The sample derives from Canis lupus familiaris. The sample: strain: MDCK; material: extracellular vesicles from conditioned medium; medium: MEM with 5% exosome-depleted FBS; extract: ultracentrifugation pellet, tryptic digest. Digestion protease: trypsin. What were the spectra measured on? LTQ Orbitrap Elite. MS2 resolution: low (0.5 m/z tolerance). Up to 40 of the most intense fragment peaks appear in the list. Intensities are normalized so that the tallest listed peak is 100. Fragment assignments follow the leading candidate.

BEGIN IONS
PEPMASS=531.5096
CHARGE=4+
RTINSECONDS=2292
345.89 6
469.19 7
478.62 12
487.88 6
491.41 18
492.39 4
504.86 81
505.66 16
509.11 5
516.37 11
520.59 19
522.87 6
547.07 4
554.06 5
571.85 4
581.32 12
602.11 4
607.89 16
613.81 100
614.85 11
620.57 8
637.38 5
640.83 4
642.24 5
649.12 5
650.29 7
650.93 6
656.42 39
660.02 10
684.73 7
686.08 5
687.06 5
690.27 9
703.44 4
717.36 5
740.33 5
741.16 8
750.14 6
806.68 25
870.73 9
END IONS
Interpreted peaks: {"y5": 690.27, "y8^2+ +GPH": 491.41, "y10^2+ +EE": 620.57, "y11^2+ +E": 684.73, "y13^2+ +DQ": 806.68, "y15^3+ +VK": 613.81, "y16^3+ +K": 656.42, "b9^2+": 571.85, "b11^2+ +GP": 649.12, "b12^2+ +H": 717.36, "b12^3+": 478.62, "y14^2+ or b14^2+": 870.73}
Best match: (cam)-VKVKDQEEEGPHFC(cam)AHR
Chance of being right: 0.45
Alternative assignments: VKVK(cam)DQEEEGPHFC(cam)AHR, 0.15; VK(cam)VKDQEEEGPHFC(cam)AHR, 0.15
Neutral mass: 2122.009 Da